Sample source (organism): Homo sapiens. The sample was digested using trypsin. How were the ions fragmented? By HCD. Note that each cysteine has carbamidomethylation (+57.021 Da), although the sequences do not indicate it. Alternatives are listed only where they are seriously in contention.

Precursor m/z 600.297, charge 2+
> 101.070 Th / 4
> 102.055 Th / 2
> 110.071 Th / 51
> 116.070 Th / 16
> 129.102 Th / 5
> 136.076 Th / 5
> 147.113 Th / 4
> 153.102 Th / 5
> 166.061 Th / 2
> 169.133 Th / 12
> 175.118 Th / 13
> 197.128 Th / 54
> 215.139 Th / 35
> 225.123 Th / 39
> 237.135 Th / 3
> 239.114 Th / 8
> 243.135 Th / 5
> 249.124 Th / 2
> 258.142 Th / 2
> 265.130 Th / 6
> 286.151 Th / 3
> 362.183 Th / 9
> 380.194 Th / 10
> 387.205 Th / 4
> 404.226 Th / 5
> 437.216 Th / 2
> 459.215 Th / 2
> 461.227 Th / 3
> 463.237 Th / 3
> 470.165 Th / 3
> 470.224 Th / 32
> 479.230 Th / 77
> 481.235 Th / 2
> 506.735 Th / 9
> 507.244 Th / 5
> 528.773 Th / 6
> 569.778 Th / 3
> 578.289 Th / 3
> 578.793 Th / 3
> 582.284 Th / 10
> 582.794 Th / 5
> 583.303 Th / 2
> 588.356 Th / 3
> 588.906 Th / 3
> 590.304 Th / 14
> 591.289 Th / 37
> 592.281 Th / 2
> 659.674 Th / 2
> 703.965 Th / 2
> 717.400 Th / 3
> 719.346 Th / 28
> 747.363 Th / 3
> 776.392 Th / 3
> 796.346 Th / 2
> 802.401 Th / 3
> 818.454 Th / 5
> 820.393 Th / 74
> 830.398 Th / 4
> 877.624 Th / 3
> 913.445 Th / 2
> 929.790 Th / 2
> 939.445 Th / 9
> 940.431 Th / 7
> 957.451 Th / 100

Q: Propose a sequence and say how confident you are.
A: (ac)-TVHTEWTQR (high, 99%)

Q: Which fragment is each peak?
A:
957.451: y7
479.230: y7++
820.393: y6
110.071: immonium H
225.123: b2-H2O
591.289: prec-H2O++
215.139: a2
470.224: y7-H2O++
719.346: y5
116.070: a1
590.304: y4
175.118: y1
380.194: b3
362.183: b3-H2O
939.445: y7-H2O
239.114: internal HT
940.431: y7-NH3
243.135: b2
404.226: y3
101.070: immonium Q
237.135: internal VH
286.151: y2-NH3
102.055: immonium E
481.235: b4

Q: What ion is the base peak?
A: m/z 957.451: y7, the last 7 residues (HTEWTQR), charge 1+.